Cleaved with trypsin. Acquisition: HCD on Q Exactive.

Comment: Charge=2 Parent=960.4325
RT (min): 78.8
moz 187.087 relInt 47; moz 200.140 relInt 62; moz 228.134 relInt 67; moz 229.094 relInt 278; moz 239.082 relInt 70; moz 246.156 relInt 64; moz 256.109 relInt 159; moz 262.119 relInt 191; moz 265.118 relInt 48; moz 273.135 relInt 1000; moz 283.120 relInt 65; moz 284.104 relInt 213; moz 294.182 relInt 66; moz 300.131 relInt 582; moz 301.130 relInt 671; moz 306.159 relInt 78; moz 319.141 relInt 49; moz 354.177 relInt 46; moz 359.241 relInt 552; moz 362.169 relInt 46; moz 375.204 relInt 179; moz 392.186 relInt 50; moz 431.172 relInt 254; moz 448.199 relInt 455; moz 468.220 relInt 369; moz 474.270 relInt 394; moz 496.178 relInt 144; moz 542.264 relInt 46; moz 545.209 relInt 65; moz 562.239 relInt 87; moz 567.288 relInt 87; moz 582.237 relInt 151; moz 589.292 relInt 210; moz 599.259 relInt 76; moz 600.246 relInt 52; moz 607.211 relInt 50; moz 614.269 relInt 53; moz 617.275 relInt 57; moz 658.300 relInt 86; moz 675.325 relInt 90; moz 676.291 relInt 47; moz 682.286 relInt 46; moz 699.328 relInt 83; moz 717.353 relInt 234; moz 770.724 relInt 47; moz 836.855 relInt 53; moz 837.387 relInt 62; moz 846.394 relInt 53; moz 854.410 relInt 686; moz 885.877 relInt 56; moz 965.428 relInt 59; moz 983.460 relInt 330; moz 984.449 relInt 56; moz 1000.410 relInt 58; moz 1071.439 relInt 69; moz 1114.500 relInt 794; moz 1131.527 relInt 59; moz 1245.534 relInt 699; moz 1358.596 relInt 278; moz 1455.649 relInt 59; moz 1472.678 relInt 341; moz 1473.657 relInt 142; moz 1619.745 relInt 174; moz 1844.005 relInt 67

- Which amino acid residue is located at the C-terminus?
  Arginine [R].

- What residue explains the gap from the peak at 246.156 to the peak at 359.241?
  Observed 113.085, residue mass 113.084, matched to leucine or isoleucine (L/I).

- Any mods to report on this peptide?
  No, none.

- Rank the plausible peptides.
  NWFNLMMEHQDDLAR
Confidence: 99%

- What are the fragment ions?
  200.14 = int. NL-CO, 228.13 = int. NL, 246.16 = y2, 262.12 = int. FN, 273.14 = a2, 283.12 = b2-H2O, 284.10 = b2-NH3, 301.13 = b2, 359.24 = y3, 375.20 = int. FNL, 431.17 = b3-NH3, 448.20 = b3, 474.27 = y4, 496.18 = int. HQDD, 545.21 = b4-NH3, 562.24 = b4, 589.29 = y5, 614.27 = y10-H2O++, 658.30 = b5-NH3, 675.33 = b5, 717.35 = y6, 837.39 = y7-NH3, 854.41 = y7, 965.43 = y8-H2O, 983.46 = y8, 1114.50 = y9, 1245.53 = y10, 1358.60 = y11, 1455.65 = y12-NH3, 1472.68 = y12, 1619.75 = y13

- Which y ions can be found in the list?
  y2, y3, y4, y5, y6, y7, y8, y9, y10, y11, y12 and y13.

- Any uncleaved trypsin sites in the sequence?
  No, none.

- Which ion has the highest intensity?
  You are looking at a2 at m/z 273.135, which corresponds to the first 2 residues (NW), charge 1+, minus CO.

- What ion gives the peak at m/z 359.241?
  What appears at m/z 359.241 is y3, namely the last 3 residues (LAR), charge 1+.